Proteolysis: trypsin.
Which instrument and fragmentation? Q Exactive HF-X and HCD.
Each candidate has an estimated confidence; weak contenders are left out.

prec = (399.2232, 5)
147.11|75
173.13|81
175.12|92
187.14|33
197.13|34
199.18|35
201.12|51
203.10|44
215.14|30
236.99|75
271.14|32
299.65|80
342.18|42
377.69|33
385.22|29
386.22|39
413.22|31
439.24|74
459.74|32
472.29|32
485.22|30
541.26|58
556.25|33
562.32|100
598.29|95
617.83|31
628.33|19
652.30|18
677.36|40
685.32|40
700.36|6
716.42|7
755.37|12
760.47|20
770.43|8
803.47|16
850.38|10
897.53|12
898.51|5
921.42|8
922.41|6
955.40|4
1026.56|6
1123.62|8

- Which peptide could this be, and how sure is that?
  1. AAGAAAIITEPEHTKERVK (99%)

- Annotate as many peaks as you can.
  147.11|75 y1+
173.13|81 n/a
175.12|92 n/a
187.14|33 n/a
197.13|34 n/a
199.18|35 n/a
201.12|51 n/a
203.10|44 n/a
215.14|30 n/a
236.99|75 n/a
271.14|32 b4+
299.65|80 n/a
342.18|42 b5+
377.69|33 n/a
385.22|29 a6+
386.22|39 n/a
413.22|31 b6+
439.24|74 n/a
459.74|32 n/a
472.29|32 n/a
485.22|30 n/a
541.26|58 n/a
556.25|33 n/a
562.32|100 y9++
598.29|95 n/a
617.83|31 y10-H2O++
628.33|19 n/a
652.30|18 n/a
677.36|40 y11++
685.32|40 n/a
700.36|6 n/a
716.42|7 n/a
755.37|12 n/a
760.47|20 y6+
770.43|8 n/a
803.47|16 n/a
850.38|10 n/a
897.53|12 y7+
898.51|5 n/a
921.42|8 n/a
922.41|6 n/a
955.40|4 n/a
1026.56|6 n/a
1123.62|8 y9+

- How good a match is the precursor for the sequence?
  We calculate m/z 399.2233, so the error is -0.2 ppm.

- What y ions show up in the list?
  y1, y6, y7, y9 and y11.

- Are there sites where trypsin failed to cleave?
  2 missed, following K15 and R17.

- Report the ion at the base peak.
  That peak, m/z 562.32, is y9++: the last 9 residues (PEHTKERVK), charge 2+.